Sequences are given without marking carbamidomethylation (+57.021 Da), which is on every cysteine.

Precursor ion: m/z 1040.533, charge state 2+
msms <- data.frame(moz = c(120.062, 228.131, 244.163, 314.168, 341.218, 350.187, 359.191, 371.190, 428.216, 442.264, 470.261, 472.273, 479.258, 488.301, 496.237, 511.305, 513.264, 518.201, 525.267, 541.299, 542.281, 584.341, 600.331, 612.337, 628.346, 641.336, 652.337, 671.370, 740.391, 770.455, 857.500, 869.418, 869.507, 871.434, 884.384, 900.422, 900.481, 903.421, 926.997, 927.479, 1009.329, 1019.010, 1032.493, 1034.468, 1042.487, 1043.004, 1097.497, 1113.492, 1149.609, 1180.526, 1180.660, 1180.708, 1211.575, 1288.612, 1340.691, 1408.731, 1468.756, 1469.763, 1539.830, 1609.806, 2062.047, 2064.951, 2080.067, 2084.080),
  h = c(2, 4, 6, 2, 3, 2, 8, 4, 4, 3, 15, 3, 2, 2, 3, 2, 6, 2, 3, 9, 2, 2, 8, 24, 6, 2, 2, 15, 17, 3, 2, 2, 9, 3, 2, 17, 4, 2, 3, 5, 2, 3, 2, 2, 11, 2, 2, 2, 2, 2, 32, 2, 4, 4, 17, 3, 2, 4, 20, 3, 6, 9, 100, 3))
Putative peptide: VQIEAAQCPDVVVAQIDPK
Posterior probability: 99%
Molecular formula: C90H150N24O30S; Calculated mass: 2079.0670 Da; Matched intensity: 68%; Cleavages seen: 14 of 18; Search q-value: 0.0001; Measured neutral mass: 2079.051 Da
Fragment ions: prec at 2080.07, y11 at 1180.66, b6 at 612.34, b8 at 900.42, b7 at 740.39, y12 at 1340.69, y6 at 671.37, b4 at 470.26, y8 at 869.51, b5 at 541.30, y3 at 359.19, y5 at 600.33, y2 at 244.16, b11 at 1211.58, b2 at 228.13, internal QIE at 371.19, internal AQID at 428.22, a4 at 442.26, y4 at 472.27, b3 at 341.22, y7 at 770.46, y13 at 1468.76, a6 at 584.34, internal IEA at 314.17

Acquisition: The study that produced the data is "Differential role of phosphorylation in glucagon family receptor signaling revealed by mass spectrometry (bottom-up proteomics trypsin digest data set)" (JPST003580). The biological material was derived from Homo sapiens. Protein cleavage by trypsin.